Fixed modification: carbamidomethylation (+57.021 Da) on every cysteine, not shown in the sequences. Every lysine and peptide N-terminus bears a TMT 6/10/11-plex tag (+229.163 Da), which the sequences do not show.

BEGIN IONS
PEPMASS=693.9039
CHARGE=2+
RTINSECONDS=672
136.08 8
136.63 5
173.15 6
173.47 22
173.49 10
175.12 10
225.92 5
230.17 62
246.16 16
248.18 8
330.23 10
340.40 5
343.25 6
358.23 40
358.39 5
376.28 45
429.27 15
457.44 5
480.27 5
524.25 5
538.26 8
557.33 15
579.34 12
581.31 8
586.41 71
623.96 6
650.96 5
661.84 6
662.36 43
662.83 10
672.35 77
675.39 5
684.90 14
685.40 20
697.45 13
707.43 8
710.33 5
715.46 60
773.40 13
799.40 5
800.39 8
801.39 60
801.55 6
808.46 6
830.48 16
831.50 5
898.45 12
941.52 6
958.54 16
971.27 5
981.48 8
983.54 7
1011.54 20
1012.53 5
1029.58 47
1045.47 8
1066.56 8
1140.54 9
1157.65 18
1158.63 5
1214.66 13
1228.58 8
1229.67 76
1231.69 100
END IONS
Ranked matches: {"QAQDEPIK": "99%"}
Molecular formula: C55[13C]8H105N13[15N]2O19; Calculated mass: 1385.7920 Da; Mass error: +0.9 ppm; Bonds covered: 7 of 7; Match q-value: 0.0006; Protein's organism: Chlamydomonas reinhardtii; Measured neutral mass: 1385.793 Da; Stretches of unproven order: none
Matched peaks:
376.28 y1
586.41 y3
715.46 y4
830.48 y5
958.54 y6
1029.58 y7
358.23 b1
429.27 b2
557.33 b3
672.35 b4
801.39 b5
898.45 b6
697.45 y4-18
941.52 y6-17
330.23 a1
773.40 a5
684.90 p-18(2+)
230.17 tag ion
685.40 p-18(2+) M+1

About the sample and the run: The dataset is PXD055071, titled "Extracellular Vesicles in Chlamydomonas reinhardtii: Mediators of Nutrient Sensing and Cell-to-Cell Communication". The origin of the sample is Chlamydomonas reinhardtii. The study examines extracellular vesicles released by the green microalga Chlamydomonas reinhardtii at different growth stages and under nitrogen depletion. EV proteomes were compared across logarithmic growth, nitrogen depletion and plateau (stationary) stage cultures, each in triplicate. Sample conditions: material: extracellular vesicles from culture medium. Protease for the digest: trypsin. Which instrument and fragmentation? Orbitrap Fusion and HCD.